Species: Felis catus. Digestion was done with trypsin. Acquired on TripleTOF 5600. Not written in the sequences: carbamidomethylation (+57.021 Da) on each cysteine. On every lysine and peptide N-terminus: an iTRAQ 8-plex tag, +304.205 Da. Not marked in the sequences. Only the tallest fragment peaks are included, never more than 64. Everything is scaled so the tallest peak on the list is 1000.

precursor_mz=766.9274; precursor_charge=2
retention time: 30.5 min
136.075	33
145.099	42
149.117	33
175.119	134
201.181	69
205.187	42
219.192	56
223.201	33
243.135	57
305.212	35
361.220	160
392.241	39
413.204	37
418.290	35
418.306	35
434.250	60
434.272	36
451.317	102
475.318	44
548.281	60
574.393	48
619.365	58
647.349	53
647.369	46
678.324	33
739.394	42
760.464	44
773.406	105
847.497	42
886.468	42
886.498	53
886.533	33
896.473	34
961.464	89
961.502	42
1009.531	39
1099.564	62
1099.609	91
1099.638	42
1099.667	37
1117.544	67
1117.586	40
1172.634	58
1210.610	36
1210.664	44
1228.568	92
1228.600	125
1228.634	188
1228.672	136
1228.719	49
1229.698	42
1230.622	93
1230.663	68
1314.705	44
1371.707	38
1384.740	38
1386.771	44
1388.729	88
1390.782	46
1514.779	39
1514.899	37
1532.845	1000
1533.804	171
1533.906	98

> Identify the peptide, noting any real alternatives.
ENVISPLDVSR
Match confidence: almost certain
Competing matches: n/a

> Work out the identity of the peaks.
y1 at 175.119 | cleaved tag at 305.212 | y3 at 361.220 | b1 at 434.250 | a3 at 619.365 | b3 at 647.369 | b4 at 760.464 | y7 at 773.406 | b5 at 847.497 | y8 at 886.498 | y10 at 1099.609 | b8 at 1172.634

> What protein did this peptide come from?
LDL receptor related protein associated protein 1 (LRPAP1, A0ABI7ZB08), residues 356 to 366.

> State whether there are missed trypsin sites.
No missed cleavages.